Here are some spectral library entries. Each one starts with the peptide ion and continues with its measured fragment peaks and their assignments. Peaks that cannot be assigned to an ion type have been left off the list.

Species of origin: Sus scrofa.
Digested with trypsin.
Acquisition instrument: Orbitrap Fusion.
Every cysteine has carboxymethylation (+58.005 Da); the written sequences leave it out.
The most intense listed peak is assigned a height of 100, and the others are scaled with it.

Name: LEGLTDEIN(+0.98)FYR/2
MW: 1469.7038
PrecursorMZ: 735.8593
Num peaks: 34
136.0748 7 Y immonium
175.1188 9 y1
187.0703 5 int(EG)
199.0708 3 int(TD-18)
215.1385 48 a2
217.0806 3 int(TD)
243.1336 45 b2
272.1609 6 a3
282.1443 3 b3-18
300.1552 63 b3
338.1823 10 y2
385.2448 26 a4
413.2405 4 b4
459.2075 4 int(LTDE)
485.2513 36 y3
514.2870 4 b5
600.2792 49 y4
605.7953 7 y10-18^2+
629.3096 3 b6
713.3644 25 y5
726.8608 7 precursor-18^2+
740.3510 3 b7-18
758.3707 3 b7
824.3865 3 y6-18
842.4064 24 y6
940.4147 3 y7-17
957.4359 45 y7
1040.4670 5 y8-18
1058.4830 100 y8
1171.5691 11 y9
1210.5787 6 y10-18
1228.5875 81 y10
1339.6099 3 y11-18
1357.6263 5 y11
Assignment confidence: 99%

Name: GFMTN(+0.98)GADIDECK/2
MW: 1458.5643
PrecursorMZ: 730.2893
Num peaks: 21
129.1019 12 y1-18
177.1021 53 a2
205.0988 32 b2
233.0947 14 int(MT)
308.1281 25 y2
336.1369 9 b3
437.1795 17 b4
552.1981 20 y4
562.7272 18 y10^2+
619.2397 26 y11-18^2+
628.2488 8 y11^2+
665.2856 22 y5
721.7783 11 precursor-17^2+
780.3205 15 y6
851.3504 14 y7
908.3699 33 b9
1006.3870 10 b10-17
1023.3956 100 b10
1106.4368 15 y10-18
1124.4435 92 y10
1255.4841 19 y11
Assignment confidence: 99%